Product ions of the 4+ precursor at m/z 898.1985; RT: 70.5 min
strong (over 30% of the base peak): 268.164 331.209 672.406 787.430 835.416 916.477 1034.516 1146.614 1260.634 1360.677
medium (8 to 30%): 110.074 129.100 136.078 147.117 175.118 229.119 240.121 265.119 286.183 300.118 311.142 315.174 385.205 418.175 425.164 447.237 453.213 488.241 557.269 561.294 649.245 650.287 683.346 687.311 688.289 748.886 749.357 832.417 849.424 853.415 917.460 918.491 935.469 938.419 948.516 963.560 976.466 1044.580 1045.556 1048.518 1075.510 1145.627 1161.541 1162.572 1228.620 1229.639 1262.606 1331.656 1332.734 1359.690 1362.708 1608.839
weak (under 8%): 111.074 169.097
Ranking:
#1 VSVVQYSRDPEVHFYLNTYM(+15.99)TKEDILDGVR [fairly confident]
Modifications: oxidation on M20
Chemical formula: C160H245N41O51S
Mass error: +2.5 ppm
Explained intensity: 38%
Backbone bonds with an ion: 11 of 29
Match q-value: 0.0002
Order taken from the database: V1-D9, P10-E11, F14-M20, I25-D27, G28-V29
Peaks accounted for:
1034.516 → b9
331.209 → y3
672.406 → y6
787.430 → y7
1260.634 → b11
916.477 → y8
268.164 → b3-H2O
748.886 → b13²⁺
1359.690 → b12
1044.580 → y9
1145.627 → y10
136.078 → immonium Y
175.118 → y1
169.097 → b2-H2O

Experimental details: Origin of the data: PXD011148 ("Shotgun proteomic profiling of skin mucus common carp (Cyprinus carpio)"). The analysed material came from Cyprinus carpio. Experimental condition: material: skin mucus; treatment: non-exposed control; group: non-exposed control. Digestion enzyme: trypsin. The instrument was TripleTOF 5600.